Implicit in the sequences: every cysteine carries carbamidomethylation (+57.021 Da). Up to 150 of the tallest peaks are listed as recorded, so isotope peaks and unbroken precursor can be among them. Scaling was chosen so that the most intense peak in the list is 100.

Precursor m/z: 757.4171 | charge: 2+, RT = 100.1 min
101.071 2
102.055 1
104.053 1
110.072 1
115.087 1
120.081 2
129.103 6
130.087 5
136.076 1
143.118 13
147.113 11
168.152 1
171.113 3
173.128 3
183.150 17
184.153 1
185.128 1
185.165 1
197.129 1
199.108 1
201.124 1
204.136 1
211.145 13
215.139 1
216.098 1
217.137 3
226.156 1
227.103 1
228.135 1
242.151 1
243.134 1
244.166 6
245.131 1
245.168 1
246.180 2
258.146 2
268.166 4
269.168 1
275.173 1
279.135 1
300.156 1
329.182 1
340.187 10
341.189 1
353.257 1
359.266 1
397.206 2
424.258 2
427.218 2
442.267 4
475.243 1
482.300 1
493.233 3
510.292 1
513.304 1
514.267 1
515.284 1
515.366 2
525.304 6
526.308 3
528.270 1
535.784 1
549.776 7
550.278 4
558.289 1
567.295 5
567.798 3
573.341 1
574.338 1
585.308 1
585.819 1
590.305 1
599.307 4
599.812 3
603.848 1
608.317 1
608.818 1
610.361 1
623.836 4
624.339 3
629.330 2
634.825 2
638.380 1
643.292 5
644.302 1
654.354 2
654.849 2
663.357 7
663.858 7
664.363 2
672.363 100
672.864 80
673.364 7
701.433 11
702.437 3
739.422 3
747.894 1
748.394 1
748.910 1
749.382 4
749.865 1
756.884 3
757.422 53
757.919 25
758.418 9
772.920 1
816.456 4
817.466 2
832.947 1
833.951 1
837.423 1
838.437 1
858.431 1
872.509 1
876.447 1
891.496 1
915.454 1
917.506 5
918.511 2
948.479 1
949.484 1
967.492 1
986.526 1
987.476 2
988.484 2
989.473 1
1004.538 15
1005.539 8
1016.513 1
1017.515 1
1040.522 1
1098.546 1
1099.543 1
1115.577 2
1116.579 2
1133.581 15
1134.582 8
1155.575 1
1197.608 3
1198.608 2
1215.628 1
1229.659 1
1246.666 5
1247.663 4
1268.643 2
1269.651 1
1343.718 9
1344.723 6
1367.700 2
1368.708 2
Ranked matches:
1. GIPLESTDGERLVK: 0.99
Molecular formula: C65H112N18O23
Monoisotopic mass: 1512.8148 Da
Mass error: +3.2 ppm
Neutral mass: 1512.820 Da
Order not fixed by the main ion series: G1-I2, G9-E10
Ions assigned:
mz,ion
147.113,y1
246.180,y2
359.266,y3
515.366,y4
701.433,y6
816.456,y7
917.506,y8
1004.538,y9
1133.581,y10
567.295,y10++
1246.666,y11
623.836,y11++
1343.718,y12
672.363,y12++
171.113,b2
268.166,b3
510.292,b5
1155.575,b11
1268.643,b12
634.825,b12++
129.103,y1-H2O
130.087,y1-NH3
986.526,y9-H2O
1115.577,y10-H2O
558.289,y10-H2O++
663.357,y12-H2O++
143.118,a2
482.300,a5
183.150,int. IP-CO
211.145,int. IP
215.139,int. LE-CO
243.134,int. LE
340.187,int. PLE
427.218,int. PLES
528.270,int. PLEST
643.292,int. PLESTD
102.055,imm E
184.153,int. IP-CO 13C
269.168,b3 13C
341.189,int. PLE 13C
567.798,y10++ 13C
624.339,y11++ 13C
663.858,y12-H2O++ 13C
664.363,y12-H2O++ 13C2
672.864,y12++ 13C
673.364,y12++ 13C2
702.437,y6 13C
817.466,y7 13C
918.511,y8 13C
1005.539,y9 13C
1116.579,y10-H2O 13C
1134.582,y10 13C
1247.663,y11 13C
1269.651,b12 13C
1344.723,y12 13C

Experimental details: The biological source of the sample is Homo sapiens. The sample: method: Q Exactive, LC-MS/MS. Enzyme used for proteolysis: trypsin. How were the ions fragmented? By HCD.